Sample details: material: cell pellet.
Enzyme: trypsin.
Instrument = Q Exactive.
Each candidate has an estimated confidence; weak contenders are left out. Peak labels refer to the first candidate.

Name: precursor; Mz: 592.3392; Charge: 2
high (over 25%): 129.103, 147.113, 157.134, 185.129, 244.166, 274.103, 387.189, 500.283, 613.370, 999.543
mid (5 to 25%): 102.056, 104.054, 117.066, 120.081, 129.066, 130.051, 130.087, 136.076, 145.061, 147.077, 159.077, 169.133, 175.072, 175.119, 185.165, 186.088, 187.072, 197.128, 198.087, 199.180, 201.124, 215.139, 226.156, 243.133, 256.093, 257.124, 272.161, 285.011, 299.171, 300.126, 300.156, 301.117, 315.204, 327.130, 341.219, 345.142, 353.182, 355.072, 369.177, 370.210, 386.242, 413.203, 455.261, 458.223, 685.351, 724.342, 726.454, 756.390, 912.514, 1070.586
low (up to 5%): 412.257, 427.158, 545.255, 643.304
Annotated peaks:
| m/z | ion |
|---|---|
| 147.113 | y1 +K |
| 244.166 | y2 +P |
| 315.204 | y3 +A |
| 386.242 | y4 +A |
| 500.283 | y5 +N |
| 613.370 | y6 +I |
| 726.454 | y7 +L |
| 912.514 | y9 +GE |
| 999.543 | y10 +S |
| 1070.586 | y11 +A |
| 185.129 | b2 +LA |
| 272.161 | b3 +S |
| 458.223 | b5 +GE |
| 129.103 | y1-18 |
| 130.087 | y1-17 |
| 226.156 | y2-18 |
| 157.134 | a2 |
| 117.066 | internal-SG-28 |
| 145.061 | internal-SG |
| 159.077 | internal-AS |
| 186.088 | internal-NA |
| 187.072 | internal-GE |
| 215.139 | internal-EL-28 |
| 243.133 | internal-EL |
| 256.093 | internal-SGE-18 |
| 257.124 | internal-NAA |
| 274.103 | internal-SGE |
| 299.171 | internal-INA |
| 300.156 | internal-GEL |
| 341.219 | internal-LIN |
| 345.142 | internal-ASGE |
| 370.210 | internal-INAA |
| 387.189 | internal-SGEL |
| 412.257 | internal-LINA |
| 102.056 | imm(E) |
Assignment: LASGELINAAPK
Certainty: secure
Modified residues: none
Intensity explained: 78%
Cleavages seen: 10 of 11
Protein: 6-bladed beta-propeller (HMPREF9195_01693, A0AA87TE89)
Protein positions: 549-560
Observed mass: 1182.664 Da